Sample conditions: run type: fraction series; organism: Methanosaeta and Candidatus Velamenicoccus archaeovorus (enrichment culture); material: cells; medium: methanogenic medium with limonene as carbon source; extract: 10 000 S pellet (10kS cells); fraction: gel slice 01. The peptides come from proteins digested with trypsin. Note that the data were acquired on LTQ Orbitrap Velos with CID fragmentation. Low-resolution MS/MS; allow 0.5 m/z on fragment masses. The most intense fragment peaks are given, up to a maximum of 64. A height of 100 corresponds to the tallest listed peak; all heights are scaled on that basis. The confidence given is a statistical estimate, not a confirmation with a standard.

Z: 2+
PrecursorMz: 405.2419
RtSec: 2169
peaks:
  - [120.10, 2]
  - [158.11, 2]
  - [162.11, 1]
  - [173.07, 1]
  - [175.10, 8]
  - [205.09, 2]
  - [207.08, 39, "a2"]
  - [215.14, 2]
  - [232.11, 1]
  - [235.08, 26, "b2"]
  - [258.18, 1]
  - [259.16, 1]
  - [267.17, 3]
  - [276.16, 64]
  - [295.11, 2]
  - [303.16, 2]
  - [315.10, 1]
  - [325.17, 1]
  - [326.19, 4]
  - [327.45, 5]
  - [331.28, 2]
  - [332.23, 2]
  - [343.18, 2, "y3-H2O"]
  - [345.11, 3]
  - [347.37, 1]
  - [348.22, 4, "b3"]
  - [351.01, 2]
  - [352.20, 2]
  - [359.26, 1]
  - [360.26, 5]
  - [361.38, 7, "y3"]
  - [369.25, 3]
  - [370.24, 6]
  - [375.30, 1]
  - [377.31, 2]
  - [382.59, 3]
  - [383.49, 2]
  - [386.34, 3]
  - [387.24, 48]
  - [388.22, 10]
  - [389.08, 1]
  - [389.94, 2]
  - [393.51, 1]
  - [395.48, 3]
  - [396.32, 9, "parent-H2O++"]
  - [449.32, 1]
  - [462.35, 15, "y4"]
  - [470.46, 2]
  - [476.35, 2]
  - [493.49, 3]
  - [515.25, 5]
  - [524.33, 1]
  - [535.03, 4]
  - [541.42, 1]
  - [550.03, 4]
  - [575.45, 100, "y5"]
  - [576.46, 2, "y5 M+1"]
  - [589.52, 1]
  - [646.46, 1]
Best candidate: SFITTLK, probability 0.85
Monoisotopic mass: 808.4695 Da | Precursor mass error: -0.3 ppm | Cleavages seen: 3 of 6 | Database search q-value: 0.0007 | Neutral mass: 808.469 Da | Residues whose order the peaks leave open: S1-F2, T5-K7